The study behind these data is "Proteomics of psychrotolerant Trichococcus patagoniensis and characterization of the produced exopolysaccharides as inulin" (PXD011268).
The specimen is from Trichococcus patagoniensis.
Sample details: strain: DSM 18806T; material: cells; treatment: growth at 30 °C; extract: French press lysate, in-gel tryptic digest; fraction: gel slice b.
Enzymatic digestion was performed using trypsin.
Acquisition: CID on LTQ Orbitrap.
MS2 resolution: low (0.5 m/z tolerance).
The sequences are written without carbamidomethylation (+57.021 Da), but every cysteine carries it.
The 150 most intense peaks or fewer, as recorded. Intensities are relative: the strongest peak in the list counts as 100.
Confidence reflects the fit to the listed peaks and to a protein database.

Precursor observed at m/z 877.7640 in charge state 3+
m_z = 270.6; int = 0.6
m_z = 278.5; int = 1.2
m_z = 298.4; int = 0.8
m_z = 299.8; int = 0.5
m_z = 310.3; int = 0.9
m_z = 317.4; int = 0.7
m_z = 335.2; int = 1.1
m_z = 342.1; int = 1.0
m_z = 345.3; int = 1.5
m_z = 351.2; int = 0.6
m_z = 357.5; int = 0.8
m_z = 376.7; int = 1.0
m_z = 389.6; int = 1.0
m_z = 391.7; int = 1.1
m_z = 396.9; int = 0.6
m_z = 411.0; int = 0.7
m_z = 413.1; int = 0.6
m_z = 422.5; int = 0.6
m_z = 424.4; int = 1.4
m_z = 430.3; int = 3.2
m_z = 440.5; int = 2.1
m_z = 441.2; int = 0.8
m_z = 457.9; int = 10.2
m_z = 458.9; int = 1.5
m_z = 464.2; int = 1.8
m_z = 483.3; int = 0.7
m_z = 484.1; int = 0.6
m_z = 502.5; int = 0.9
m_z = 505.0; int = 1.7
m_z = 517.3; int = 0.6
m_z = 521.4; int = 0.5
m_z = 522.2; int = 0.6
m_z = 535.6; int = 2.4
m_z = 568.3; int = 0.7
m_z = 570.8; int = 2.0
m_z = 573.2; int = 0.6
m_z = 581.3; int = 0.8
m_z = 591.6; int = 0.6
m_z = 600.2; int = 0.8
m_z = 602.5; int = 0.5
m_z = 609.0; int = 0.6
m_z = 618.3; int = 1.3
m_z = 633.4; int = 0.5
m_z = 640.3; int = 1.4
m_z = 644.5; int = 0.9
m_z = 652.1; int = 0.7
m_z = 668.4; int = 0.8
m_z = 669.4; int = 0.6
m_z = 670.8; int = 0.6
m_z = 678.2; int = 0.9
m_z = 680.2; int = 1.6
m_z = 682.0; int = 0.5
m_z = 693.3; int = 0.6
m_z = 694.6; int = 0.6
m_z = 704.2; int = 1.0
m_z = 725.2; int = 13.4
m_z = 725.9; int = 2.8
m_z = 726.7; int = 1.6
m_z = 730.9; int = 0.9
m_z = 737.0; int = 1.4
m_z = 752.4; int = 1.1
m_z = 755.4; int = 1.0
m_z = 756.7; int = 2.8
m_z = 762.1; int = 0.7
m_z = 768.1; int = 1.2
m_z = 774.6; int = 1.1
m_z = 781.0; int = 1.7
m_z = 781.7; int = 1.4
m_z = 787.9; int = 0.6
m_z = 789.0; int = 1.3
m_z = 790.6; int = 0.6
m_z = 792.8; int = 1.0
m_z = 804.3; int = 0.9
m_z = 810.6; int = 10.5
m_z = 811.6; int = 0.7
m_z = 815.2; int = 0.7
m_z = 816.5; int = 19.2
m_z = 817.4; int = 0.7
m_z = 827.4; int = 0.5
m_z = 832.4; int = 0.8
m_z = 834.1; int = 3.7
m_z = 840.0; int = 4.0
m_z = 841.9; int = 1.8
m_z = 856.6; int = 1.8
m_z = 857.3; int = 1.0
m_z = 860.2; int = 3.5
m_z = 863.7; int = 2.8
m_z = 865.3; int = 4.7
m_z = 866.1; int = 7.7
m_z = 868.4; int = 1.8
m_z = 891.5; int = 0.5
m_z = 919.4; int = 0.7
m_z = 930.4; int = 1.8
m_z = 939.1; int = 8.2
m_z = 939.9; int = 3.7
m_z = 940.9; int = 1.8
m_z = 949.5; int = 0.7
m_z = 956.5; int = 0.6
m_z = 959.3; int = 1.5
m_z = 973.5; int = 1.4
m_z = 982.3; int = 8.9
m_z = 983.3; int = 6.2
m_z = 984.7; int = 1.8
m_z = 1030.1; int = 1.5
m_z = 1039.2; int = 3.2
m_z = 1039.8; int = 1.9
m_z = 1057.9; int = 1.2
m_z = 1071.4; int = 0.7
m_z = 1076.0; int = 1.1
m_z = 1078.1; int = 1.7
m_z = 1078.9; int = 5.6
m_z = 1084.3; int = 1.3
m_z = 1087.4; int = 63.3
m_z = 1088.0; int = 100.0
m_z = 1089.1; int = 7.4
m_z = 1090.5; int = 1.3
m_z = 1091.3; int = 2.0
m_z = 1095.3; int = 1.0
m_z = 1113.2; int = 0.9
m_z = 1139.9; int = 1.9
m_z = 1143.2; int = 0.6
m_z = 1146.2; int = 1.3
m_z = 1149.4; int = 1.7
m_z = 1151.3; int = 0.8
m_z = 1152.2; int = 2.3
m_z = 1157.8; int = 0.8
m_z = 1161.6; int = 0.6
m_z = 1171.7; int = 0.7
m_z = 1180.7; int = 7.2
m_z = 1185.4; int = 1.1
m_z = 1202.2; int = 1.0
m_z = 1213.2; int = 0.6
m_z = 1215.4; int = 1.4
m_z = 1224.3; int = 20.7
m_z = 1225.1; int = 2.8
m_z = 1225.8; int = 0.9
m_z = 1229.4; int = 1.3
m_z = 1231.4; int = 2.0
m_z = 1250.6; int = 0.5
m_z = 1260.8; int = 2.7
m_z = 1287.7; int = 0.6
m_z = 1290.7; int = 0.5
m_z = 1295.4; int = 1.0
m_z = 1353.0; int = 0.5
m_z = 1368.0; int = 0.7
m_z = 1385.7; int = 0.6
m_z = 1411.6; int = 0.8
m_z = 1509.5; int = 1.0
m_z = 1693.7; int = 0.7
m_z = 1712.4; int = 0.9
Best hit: IASGEPLSFTQDEVAITGHTIECR
Match probability: 99%
Runners-up: none
PTMs: only the fixed ones; Formula: C112H179N31O40S; Theoretical neutral mass: 2630.2646 Da; Bonds covered: 9 of 23; Source protein: Biotin carboxylase (C8U37_10971, A0A2T5IKF4); Position in protein: 315-338; Organism: Trichococcus patagoniensis; Order not shown by the fragments: T10-R24
Labelled peaks:
1088.0	y19 2+
1224.3	y22 2+
816.5	y22 3+
725.2	y19 3+
810.6	y22-H2O 3+
457.9	b5
982.3	y17 2+
939.1	y16 2+
1180.7	y21 2+
865.3	y15 2+
840.0	y23 3+
430.3	a5
1039.2	y18 2+
1152.2	y20 2+
458.9	b5 13C